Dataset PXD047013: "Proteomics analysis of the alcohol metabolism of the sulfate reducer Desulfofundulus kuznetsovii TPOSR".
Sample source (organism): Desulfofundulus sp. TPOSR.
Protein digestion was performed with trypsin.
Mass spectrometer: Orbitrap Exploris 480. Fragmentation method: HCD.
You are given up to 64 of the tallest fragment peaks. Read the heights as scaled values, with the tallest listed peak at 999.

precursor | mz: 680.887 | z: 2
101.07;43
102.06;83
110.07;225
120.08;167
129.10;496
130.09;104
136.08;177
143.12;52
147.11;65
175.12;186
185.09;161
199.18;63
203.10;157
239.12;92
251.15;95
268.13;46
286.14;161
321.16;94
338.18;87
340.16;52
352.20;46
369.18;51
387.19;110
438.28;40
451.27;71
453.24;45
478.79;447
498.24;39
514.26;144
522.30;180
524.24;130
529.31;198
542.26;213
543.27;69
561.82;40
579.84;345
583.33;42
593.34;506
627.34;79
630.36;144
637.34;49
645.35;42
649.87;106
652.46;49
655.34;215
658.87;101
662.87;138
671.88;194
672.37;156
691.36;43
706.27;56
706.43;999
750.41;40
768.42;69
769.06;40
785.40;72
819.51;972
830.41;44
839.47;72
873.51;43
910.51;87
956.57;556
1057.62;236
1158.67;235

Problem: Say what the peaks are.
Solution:
- 338.18: y_2 +YR
- 451.27: y_3 +I
- 522.30: y_4 +A
- 593.34: y_5 +A
- 706.43: y_6 +L
- 819.51: y_7 +L
- 956.57: y_8 +H
- 478.79: y_8^2
- 1057.62: y_9 +T
- 529.31: y_9^2
- 1158.67: y_10 +T
- 579.84: y_10^2
- 630.36: y_11^2 +T
- 203.10: b_2 +TT
- 542.26: b_5 +TTH
- 655.34: b_6 +L
- 768.42: b_7 +L
- 839.47: b_8 +A
- 910.51: b_9 +A
- 321.16: y_2-NH3
- 185.09: b_2-H2O
- 286.14: b_3-H2O
- 387.19: b_4-H2O
- 524.24: b_5-H2O
- 637.34: b_6-H2O
- 750.41: b_7-H2O
- 514.26: a_5
- 671.88: parent-H2O^2
- 672.37: parent-NH3^2
- 239.12: int TH
- 251.15: int HL
- 340.16: int TTH
- 352.20: int THL
- 453.24: int TTHL
- 110.07: imm H
- 136.08: imm Y

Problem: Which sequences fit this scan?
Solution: TTTTHLLAAIYR - 0.99

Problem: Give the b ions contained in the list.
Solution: b2, b5, b6, b7, b8 and b9.

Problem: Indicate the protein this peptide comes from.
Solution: UDP-N-acetylmuramoyl-L-alanyl-D-glutamate--2,6-diaminopimelate ligase (murE, A0A6N7IQH3, Desulfofundulus thermobenzoicus), residues 115 to 126 (other genes whose proteins hold it: 1).